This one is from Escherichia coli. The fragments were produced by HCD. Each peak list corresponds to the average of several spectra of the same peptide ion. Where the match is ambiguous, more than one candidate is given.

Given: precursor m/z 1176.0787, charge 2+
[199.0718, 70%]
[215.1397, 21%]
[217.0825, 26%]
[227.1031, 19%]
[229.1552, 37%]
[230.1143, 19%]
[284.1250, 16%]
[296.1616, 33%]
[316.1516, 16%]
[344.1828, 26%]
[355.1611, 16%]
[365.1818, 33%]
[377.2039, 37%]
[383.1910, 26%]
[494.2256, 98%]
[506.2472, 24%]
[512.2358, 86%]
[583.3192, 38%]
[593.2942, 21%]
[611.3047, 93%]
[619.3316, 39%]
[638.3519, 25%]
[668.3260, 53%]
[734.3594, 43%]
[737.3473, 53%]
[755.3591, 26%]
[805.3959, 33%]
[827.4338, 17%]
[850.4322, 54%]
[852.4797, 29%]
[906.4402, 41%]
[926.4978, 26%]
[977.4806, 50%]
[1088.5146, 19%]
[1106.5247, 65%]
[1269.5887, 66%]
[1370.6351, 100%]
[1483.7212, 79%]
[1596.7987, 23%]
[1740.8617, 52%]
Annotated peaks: y3+ at 377.2039; y4+ at 506.2472; y5+ at 619.3316; y6+ at 734.3594; y7+ at 805.3959; y8+ at 906.4402; y9+ at 977.4806; y10+ at 1106.5247; y11+ at 1269.5887; y12+ at 1370.6351; y13+ at 1483.7212; y14+ at 1596.7987; y16+ at 1740.8617; b3+ at 296.1616; b4+ at 383.1910; b5+ at 512.2358; b6+ at 611.3047; b7+ at 668.3260; b8+ at 755.3591; y10-H2O+ at 1088.5146; b4-H2O+ at 365.1818; b5-H2O+ at 494.2256; b6-H2O+ at 593.2942; b8-H2O+ at 737.3473; b9-H2O+ at 850.4322; internal-SE-H2O at 199.0718; internal-LT at 215.1397; internal-SE at 217.0825; internal-SEV at 316.1516; internal-LET at 344.1828
ID: E[Glu->pyro-Glu]LASEVGSLLTYEATADLETEK
Match probability: 99%
Mods: cyclisation to pyroglutamate on E1; Elemental formula: C102H163N23O40; Theoretical neutral mass: 2350.1428 Da; Cleavages seen: 17 of 21; Source protein: Uracil phosphoribosyltransferase (upp, P0A8F0); Order taken from the database: E1-A3, T20-K22